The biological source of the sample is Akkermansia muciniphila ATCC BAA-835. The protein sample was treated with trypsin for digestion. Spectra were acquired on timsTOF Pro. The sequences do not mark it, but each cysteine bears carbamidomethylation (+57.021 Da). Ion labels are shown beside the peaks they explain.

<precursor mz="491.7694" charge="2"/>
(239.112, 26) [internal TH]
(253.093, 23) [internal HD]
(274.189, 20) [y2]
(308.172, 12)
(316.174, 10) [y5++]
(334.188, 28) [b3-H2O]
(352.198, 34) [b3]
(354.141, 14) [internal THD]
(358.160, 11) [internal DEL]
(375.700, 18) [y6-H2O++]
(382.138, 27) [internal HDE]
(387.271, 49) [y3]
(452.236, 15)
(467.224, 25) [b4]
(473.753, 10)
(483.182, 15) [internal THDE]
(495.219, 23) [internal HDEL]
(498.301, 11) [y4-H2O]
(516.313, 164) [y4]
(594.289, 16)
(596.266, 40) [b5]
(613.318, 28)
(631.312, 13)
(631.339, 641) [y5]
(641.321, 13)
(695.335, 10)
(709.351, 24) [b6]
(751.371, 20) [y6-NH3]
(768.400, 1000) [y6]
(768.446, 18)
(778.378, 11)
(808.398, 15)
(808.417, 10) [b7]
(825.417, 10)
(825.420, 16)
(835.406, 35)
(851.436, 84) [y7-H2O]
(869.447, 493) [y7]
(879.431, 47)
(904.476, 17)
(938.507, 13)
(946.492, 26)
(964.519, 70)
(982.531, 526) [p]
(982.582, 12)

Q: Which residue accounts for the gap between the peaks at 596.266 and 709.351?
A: gap=113.085; residue=leucine or isoleucine (L/I); residue mass=113.084

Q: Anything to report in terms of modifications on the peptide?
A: No reportable modification.

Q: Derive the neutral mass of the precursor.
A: 981.524 Da = 2 × (m/z − 1.00728).

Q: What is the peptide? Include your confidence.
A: LTHDELVR
Match confidence: 99%
Next best: none found

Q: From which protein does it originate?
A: Rubrerythrin diiron-binding domain-containing protein (Amuc_2056, B2UP95), residues 26 to 33.

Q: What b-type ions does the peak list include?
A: b3, b4, b5, b6 and b7.

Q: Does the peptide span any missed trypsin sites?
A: No missed sites.